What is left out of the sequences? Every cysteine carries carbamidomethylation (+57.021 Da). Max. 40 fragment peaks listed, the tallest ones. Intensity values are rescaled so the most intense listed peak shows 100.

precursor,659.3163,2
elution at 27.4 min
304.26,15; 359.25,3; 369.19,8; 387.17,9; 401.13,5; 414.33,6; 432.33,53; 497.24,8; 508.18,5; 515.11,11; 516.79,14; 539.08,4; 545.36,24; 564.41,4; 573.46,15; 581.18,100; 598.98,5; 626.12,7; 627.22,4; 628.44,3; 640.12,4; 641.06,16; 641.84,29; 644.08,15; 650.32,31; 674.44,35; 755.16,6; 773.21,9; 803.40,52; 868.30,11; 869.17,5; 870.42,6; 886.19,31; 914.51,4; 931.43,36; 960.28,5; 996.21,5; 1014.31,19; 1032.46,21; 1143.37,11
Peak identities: y2 (304.26) | a4 (359.25) | b4-H2O (369.19) | b4 (387.17) | y3-H2O (414.33) | y3 (432.33) | b5-H2O (497.24) | b5 (515.11) | y8++ (516.79) | y4 (545.36) | y9-H2O++ (564.41) | y9++ (573.46) | b6-H2O (626.12) | b6 (644.08) | precursor-H2O++ (650.32) | y5 (674.44) | b7-H2O (755.16) | b7 (773.21) | y6 (803.40) | b8-H2O (868.30) | b8-H2O isotope (869.17) | b8 (886.19) | y7-NH3 (914.51) | y7 (931.43) | b9 (1014.31) | y8 (1032.46) | b10 (1143.37)
Peptide candidates:
- GDLTQEEIQER (confidence 99%)
Modified residues: none
Formula: C53H88N16O23
Mass error: -2.1 ppm
Matched intensity: 71%
Bond coverage: 9 of 10
Residues the ladder does not order: G1-D2

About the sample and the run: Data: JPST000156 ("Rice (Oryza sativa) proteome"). This one is from Oryza sativa. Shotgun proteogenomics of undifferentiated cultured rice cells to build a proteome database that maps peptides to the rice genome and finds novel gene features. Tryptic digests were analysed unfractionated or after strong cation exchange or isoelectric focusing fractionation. Sample conditions: material: undifferentiated cultured cells; extract: tryptic digest; fraction: SCX flow-through. The digestion used trypsin. How were the spectra acquired? On LTQ Orbitrap, using CID. Fragment tolerance: 0.5 m/z.